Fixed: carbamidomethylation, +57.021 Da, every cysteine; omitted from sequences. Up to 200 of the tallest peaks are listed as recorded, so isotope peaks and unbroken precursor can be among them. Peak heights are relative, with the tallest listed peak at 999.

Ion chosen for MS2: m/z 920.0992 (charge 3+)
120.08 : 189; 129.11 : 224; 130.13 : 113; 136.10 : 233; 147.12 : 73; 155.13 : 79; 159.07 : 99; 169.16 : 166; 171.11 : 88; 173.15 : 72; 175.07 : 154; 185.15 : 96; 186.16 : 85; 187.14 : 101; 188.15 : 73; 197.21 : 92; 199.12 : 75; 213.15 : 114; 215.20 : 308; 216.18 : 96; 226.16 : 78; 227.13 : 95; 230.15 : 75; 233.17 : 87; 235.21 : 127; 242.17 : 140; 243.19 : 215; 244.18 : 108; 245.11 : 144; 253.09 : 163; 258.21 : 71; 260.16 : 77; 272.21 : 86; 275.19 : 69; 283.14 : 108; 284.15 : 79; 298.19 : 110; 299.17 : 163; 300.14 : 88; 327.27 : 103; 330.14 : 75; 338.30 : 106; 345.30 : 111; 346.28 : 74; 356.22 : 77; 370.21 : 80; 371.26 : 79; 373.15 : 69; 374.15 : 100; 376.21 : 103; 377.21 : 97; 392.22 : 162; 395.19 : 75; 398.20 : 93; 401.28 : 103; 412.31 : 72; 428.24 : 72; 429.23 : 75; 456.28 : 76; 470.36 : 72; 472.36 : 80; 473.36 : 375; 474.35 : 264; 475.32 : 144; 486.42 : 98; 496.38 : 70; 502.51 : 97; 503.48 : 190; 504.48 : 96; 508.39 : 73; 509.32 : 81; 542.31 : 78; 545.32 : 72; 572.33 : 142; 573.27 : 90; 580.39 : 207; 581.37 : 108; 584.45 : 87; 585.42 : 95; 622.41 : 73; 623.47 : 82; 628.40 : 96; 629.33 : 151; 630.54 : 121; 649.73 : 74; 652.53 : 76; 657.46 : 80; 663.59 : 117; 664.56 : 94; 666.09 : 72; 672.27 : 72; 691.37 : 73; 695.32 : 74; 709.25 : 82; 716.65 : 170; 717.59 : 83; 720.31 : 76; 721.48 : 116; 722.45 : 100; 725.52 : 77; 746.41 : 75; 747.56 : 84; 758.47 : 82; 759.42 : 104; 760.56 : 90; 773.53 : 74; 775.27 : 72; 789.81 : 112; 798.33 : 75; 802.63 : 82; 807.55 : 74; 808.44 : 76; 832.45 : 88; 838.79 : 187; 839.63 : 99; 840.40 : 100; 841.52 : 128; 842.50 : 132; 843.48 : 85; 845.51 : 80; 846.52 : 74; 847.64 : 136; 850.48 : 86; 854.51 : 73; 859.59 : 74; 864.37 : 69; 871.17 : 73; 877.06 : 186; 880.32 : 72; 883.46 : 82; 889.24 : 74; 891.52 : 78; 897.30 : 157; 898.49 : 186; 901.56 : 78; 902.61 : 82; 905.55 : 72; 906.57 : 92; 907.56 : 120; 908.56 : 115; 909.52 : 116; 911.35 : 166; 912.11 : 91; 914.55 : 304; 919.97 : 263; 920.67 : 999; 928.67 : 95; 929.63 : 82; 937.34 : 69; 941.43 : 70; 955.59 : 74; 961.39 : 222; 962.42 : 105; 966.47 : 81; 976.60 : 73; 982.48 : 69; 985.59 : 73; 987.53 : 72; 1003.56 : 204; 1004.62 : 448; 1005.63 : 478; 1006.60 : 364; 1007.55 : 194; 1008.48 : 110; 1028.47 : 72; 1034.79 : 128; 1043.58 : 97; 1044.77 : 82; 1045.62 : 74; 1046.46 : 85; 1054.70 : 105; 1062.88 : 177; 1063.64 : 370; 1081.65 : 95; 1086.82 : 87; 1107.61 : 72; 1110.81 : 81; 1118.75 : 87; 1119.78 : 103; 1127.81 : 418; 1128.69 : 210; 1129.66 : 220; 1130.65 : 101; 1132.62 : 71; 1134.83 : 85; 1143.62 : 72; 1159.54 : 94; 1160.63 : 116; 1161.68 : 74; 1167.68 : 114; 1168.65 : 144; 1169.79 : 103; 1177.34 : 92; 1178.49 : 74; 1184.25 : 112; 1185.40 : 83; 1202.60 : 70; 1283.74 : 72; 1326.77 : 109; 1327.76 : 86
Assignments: 120.08 -> imm F; 175.07 -> y1+; 245.11 -> b2+; 392.22 -> b3+; 580.39 -> y5+; 691.37 -> b6+; 695.32 -> y6+; 716.65 -> y13++; 808.44 -> y7+; 847.64 -> y15++; 909.52 -> y8+; 961.39 -> y17++; 966.47 -> y9+ or b8+; 1034.79 -> y18++; 1062.88 -> y19++; 1127.81 -> y20++; 1160.63 -> y11+; 1161.68 -> y11+ 13C; 1184.25 -> y21++
Possible peptides:
- EDFIEGFKVFDRDGHGTIDSGNFR, probability 0.99
Molecular formula: C122H176N34O40; Monoisotopic mass: 2757.2783 Da; Share of listed intensity explained: 12%; Backbone bonds with an ion: 14 of 23; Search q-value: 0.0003; Source protein: EF-hand domain-containing protein (A0A913X7K1); Residues: 82-105; Taxon: Exaiptasia diaphana; Observed mass: 2757.276 Da; Residues whose order the peaks leave open: E1-D2, K8-V9, F10-D11, R12-D13, G14-G16, S20-F23

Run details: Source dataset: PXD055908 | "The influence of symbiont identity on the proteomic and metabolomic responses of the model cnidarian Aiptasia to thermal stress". Sample species: Exaiptasia diaphana. Sample conditions: material: host tissue fraction (symbionts removed). The digesting enzyme was trypsin. Mass spectrometer Orbitrap Fusion Lumos, fragmentation HCD. Low-resolution MS/MS; allow 0.5 m/z on fragment masses.